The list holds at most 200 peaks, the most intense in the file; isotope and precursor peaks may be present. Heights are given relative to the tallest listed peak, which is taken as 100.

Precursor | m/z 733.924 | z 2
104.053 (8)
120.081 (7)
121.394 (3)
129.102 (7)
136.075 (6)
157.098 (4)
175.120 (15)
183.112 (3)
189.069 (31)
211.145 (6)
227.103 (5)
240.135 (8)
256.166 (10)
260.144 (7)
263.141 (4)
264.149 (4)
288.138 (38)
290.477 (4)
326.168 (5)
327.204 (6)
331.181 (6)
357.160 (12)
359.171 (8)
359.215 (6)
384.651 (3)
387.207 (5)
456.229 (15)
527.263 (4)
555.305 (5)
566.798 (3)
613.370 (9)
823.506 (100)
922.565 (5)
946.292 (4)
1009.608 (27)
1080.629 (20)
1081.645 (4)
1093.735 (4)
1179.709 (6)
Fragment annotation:
104.053,Imm-M
129.102,internal GV-CO
157.098,internal GV
175.120,y1
189.069,b2
211.145,internal PI
227.103,internal PE
256.166,internal GVV
260.144,a3
288.138,b3
327.204,internal GVVA
387.207,b4
527.263,b6-H2O
613.370,y5
823.506,y7
922.565,y8
1009.608,y9
1179.709,y11
Proposed sequence: MGVVASVPIPEVIR - almost certain, 99%
Chemical formula: C66H115N17O18S
Share of listed intensity explained: 68%
Bonds covered: 8 of 13
Protein: ABC-type transporter, periplasmic component (H16_A0935, Q0KD40)
Location: 176-189
Species: Cupriavidus necator
Measured neutral mass: 1465.833 Da
Stretches of unproven order: M1-G2, P8-I9, P10-I13

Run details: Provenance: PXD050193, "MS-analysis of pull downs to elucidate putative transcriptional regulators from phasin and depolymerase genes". Organism: Cupriavidus necator H16. Promoter pull-down assays with crude protein extracts of a Ralstonia eutropha (Cupriavidus necator) H16-derived PHA copolymer-producing strain were used to find putative transcriptional regulators of the phasin gene phaP1 and the depolymerase genes phaZ3 and phaZ5. Extracts came from the growth phase (24 h, basal PHA) and the PHA-accumulation phase (72 h) on canola oil. Conditions of this sample: strain: Re2058/pCB113 (derived from H16); material: promoter pull-down eluate from crude protein extract; medium: mineral salts medium with canola oil and urea; treatment: promoter DNA pull-down. The enzyme used for digestion was trypsin. MS/MS acquired on Q Exactive HF. The software merged each recognised isotope cluster into one peak at charge 1.